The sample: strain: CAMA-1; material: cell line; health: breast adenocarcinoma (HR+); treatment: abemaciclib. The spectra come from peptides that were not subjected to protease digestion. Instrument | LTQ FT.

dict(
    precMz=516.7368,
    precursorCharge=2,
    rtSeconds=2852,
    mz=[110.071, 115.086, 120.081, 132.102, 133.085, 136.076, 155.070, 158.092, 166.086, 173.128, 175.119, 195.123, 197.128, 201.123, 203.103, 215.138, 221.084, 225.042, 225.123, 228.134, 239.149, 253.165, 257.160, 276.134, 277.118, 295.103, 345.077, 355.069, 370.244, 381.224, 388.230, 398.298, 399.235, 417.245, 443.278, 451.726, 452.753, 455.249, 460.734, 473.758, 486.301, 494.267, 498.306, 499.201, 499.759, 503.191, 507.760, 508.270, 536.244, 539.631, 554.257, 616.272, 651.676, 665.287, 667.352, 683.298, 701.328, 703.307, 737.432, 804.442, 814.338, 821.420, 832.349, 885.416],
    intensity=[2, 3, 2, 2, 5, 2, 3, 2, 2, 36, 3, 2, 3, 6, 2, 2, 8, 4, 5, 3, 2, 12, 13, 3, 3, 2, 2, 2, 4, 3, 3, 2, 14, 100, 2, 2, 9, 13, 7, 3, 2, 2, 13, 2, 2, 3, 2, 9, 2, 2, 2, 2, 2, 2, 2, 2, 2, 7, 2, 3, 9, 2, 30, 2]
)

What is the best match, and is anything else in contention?
SIESIHSEM
Posterior probability: 0.99

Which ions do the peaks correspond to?
imm. H (110.071), a2 (173.128), b2 (201.123), y4 (503.191), y5 (616.272), y6 (703.307), y7-H2O (814.338), y7 (832.349)